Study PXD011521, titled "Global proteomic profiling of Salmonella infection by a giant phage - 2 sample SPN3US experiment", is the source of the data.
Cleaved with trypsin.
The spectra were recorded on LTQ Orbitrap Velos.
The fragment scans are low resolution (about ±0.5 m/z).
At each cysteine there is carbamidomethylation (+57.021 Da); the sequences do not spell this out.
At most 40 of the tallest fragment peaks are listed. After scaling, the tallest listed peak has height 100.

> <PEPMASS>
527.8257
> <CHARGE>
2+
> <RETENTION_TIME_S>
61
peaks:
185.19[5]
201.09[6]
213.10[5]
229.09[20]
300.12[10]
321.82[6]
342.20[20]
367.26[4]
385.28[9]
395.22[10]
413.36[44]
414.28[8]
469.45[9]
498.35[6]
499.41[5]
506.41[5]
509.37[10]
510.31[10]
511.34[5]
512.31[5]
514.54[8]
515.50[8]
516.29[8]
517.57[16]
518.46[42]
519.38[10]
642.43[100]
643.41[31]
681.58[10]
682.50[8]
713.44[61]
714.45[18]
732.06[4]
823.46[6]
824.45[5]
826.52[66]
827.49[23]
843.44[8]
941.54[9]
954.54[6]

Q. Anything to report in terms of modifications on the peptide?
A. None.

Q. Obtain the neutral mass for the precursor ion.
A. Applying (m/z − 1.00728) × 2 yields 1053.637 Da.

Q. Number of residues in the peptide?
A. Residue count: 10.

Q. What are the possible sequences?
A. IDIAPVSVIK [99%]

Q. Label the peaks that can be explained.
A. y6 642.43; y8 826.52; y7 713.44; b4 413.36; prec-H2O++ 518.46; y6 13C 643.41; y8 13C 827.49; b2 229.09; b3 342.20; y7 13C 714.45; b5 510.31; b4-H2O 395.22; y9 941.54; a4 385.28; b4 13C 414.28; a2 201.09; y6++ 321.82

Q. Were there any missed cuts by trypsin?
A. No missed sites.

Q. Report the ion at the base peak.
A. The m/z 642.43 peak is y6, meaning the last 6 residues (PVSVIK), charge 1+.

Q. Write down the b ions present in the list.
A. b2, b3, b4 and b5.